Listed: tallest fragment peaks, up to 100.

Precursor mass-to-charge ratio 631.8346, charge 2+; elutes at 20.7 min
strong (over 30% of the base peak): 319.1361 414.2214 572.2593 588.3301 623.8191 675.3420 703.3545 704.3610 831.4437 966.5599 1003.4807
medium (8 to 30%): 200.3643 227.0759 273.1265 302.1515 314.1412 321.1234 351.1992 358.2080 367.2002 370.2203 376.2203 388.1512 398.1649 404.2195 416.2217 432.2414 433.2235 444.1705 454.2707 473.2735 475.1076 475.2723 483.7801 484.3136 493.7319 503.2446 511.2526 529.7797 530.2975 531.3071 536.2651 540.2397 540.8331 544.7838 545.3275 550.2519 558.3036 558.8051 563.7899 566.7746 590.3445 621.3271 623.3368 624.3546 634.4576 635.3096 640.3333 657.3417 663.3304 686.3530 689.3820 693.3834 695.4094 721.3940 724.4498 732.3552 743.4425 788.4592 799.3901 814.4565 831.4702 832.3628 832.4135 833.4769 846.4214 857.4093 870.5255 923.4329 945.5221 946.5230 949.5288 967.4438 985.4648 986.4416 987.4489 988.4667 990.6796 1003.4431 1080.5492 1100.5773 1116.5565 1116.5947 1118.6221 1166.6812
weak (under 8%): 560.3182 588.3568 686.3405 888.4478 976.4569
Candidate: FGNLKN(+0.98)GVGDIK
Confidence in the match: confident
Mods: deamidation on N6
Formula: C56H91N15O18
Calculated monoisotopic mass: 1261.6667 Da
Precursor error: -9.5 ppm
Intensity explained: 35%
Bonds covered: 9 of 11
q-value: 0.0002
Order not fixed by the main ion series: G2-N3, L4-K5
Annotated peaks:
432.2414,y(4)
531.3071,y(5)
588.3301,y(6)
703.3545,y(7)
558.3036,y(11)²⁺
319.1361,b(3)
560.3182,b(5)
675.3420,b(6)
732.3552,b(7)
831.4437,b(8)
416.2217,b(8)²⁺
888.4478,b(9)
1003.4807,b(10)
1116.5565,b(11)
686.3405,y(7)-NH3
657.3417,b(6)-H2O
985.4648,b(10)-H2O
986.4416,b(10)-NH3
493.7319,b(10)-NH3²⁺
623.3368,precursor-NH3²⁺
558.8051,y(11)²⁺ M+1

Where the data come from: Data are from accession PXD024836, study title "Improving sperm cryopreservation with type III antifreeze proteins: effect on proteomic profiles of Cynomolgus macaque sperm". Peptides were generated by digestion with trypsin. Which instrument? timsTOF Pro.